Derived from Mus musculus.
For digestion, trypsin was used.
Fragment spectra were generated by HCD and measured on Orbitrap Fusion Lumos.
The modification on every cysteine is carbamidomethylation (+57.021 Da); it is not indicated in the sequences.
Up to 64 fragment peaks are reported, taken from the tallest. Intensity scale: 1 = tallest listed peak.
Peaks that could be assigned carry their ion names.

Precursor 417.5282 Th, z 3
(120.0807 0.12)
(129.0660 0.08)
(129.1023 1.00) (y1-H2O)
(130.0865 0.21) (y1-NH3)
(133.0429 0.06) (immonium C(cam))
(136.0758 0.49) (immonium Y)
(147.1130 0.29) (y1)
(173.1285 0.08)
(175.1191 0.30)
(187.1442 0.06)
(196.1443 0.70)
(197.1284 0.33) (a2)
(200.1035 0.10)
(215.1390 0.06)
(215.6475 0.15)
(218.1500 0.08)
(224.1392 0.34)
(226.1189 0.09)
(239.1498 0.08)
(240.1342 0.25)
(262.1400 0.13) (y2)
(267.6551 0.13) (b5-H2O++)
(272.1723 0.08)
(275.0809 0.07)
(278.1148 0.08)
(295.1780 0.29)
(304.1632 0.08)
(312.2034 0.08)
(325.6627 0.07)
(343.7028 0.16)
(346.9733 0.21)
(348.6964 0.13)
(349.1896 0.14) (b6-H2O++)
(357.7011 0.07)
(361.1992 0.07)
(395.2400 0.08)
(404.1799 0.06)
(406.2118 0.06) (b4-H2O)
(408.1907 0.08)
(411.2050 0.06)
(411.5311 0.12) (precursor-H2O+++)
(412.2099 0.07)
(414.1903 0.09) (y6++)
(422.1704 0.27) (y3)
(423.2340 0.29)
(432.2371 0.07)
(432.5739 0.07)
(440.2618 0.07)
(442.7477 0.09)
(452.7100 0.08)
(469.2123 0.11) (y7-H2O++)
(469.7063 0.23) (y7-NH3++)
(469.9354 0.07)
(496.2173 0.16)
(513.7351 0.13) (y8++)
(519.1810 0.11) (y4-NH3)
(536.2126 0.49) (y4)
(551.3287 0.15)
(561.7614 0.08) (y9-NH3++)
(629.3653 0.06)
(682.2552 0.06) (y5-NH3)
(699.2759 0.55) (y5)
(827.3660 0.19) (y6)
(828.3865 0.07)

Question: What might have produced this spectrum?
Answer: [-17.0265]-QLAQKYNCDK
Confidence: fairly high
Could also be: none

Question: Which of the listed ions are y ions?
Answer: y1, y2, y3, y4, y5, y6 and y8.